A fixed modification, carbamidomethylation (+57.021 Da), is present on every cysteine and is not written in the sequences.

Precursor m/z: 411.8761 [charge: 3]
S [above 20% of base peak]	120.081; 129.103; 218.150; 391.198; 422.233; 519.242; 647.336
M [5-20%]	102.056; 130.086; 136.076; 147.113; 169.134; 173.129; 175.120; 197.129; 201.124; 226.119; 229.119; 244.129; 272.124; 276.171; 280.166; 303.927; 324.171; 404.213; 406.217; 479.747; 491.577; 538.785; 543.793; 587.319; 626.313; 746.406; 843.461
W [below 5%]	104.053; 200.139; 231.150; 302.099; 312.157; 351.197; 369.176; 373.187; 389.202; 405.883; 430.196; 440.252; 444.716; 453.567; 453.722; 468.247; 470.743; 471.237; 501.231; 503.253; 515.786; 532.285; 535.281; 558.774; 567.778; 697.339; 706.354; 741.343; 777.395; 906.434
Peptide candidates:
1. VEVEAGKENMK: 0.90
Calculated mass: 1232.6071 Da | Backbone bonds with an ion: 6 of 10 | Taxon: Mus musculus | Observed mass: 1232.606 Da
Peak labels: imm(E) at 102.056 | imm(M) at 104.053 | y1-H2O+ at 129.103 | y1-NH3+ at 130.086 | y1+ at 147.113 | a2+ at 201.124 | b2+ at 229.119 | y7++ at 389.202 | y8-H2O++ at 444.716 | y8++ at 453.722 | y9++ at 503.253 | y10-H2O++ at 558.774 | y10++ at 567.778 | y6+ at 706.354 | y7+ at 777.395 | y8+ at 906.434
Apparently also in the isolation window: FKDPVKDGEAK, charge 3, m/z 411.89; its peaks: y2+ at 218.150 | b2+ at 276.171 | b3+ at 391.198 | y4+ at 404.213 | y5+ at 519.242 | b5+ at 587.319 | y6+ at 647.336 | y7+ at 746.406 | y8+ at 843.461

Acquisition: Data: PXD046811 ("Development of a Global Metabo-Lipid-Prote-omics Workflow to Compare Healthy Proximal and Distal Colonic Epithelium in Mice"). Sample organism: Mus musculus. Conditions of this sample: genotype: wild type; health: healthy. Digested with trypsin. Mass spectrometer Q Exactive HF-X, fragmentation HCD.